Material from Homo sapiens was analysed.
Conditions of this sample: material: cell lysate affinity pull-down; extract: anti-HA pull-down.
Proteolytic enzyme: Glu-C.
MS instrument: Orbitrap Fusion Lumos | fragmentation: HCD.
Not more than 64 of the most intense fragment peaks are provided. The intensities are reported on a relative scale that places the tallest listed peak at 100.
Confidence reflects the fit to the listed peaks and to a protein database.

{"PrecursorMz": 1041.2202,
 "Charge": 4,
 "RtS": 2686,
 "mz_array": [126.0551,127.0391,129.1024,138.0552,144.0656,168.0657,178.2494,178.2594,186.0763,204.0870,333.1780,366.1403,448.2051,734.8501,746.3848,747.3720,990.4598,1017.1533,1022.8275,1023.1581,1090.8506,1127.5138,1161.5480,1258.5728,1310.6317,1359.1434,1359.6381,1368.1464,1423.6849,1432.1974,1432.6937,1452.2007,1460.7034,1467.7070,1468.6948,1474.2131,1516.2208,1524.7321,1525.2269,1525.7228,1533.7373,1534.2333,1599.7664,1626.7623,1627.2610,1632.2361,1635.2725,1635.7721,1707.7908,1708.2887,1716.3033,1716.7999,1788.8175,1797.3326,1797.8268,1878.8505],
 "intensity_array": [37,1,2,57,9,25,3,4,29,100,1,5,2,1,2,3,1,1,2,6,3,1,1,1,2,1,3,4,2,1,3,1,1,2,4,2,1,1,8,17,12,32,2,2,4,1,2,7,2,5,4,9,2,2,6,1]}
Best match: QFN(+1298.48)STFRSVSELPIMHQDWLNGKE
Confidence: 90%
Modifications: an N-glycan of composition HexNAc4Hex3 on N3 | Molecular formula: C177H273N39O74S | Monoisotopic mass: 4160.8519 Da | Share of listed intensity explained: 72% | Cleavages seen: 4 of 23 | Neutral mass: 4160.852 Da | Order not fixed by the main ion series: Q1-L12, I14-D18, W19-N21, G22-E24
Interpreted peaks: HexNAc = 204.0870 | HexNAc fragment = 138.0552 | Y1^2 M+1 = 1534.2333 | HexNAc-H2O = 186.0763 | HexNAc-2H2O = 168.0657 | Y1^2 = 1533.7373 | HexNAc fragment = 144.0656 | Y3^2 M+1 = 1716.7999 | Y2^2 M+1 = 1635.7721 | Y4^2 M+1 = 1797.8268 | Y1^3 M+1 = 1023.1581 | HexHexNAc = 366.1403 | Y3^2 = 1716.3033 | Y0^2 M+1 = 1432.6937 | b13^2 = 747.3720 | y23-NH3^2 = 1359.6381 | Y1^3 = 1022.8275 | y12 = 1467.7070 | Y2^2 = 1635.2725 | y6 = 746.3848 | Y4^2 = 1797.3326 | y3 = 333.1780 | Y0^2 = 1432.1974